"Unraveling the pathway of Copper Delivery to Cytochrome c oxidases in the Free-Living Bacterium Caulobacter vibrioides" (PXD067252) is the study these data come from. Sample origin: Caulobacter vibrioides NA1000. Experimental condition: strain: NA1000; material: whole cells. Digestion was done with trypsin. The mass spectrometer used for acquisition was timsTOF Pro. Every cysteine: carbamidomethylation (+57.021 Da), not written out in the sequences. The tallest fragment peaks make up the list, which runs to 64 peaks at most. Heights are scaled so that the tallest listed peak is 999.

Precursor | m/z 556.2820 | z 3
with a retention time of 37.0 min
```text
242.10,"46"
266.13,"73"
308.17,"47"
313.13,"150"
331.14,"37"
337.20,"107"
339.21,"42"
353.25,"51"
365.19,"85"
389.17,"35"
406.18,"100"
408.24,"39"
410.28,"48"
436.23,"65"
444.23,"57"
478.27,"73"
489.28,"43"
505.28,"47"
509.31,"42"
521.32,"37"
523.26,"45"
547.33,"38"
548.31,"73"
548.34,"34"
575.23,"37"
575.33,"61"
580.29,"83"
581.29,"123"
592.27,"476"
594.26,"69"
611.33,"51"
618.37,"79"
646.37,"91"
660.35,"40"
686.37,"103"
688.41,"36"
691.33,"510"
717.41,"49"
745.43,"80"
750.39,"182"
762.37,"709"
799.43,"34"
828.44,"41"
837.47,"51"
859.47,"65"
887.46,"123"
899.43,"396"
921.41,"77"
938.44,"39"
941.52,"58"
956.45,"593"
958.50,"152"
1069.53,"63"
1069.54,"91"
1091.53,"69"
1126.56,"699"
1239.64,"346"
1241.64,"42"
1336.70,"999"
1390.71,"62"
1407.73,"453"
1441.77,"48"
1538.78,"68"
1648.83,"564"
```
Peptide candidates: {"QMAPLGLGHAVWCAR": 0.99}
PTMs: only the fixed ones; Matched intensity: 72%; Backbone bonds with an ion: 12 of 14; Protein match: UTP--glucose-1-phosphate uridylyltransferase (CCNA_03752, A0A0H3CCD6); Measured neutral mass: 1665.824 Da
Assignments:
m/z 406.18: y3
m/z 592.27: y4
m/z 691.33: y5
m/z 762.37: y6
m/z 899.43: y7
m/z 956.45: y8
m/z 1069.54: y9
m/z 1126.56: y10
m/z 1239.64: y11
m/z 1336.70: y12
m/z 1407.73: y13
m/z 1538.78: y14
m/z 331.14: b3
m/z 575.23: y4-NH3
m/z 1390.71: y13-NH3
m/z 242.10: b2-H2O
m/z 313.13: b3-H2O
m/z 523.26: b5-H2O
m/z 580.29: b6-H2O
m/z 750.39: b8-H2O
m/z 887.46: b9-H2O
m/z 444.23: b9-H2O 2+
m/z 958.50: b10-H2O
m/z 266.13: internal GHA
m/z 308.17: internal LGH
m/z 365.19: internal GLGH
m/z 575.33: internal PLGLGH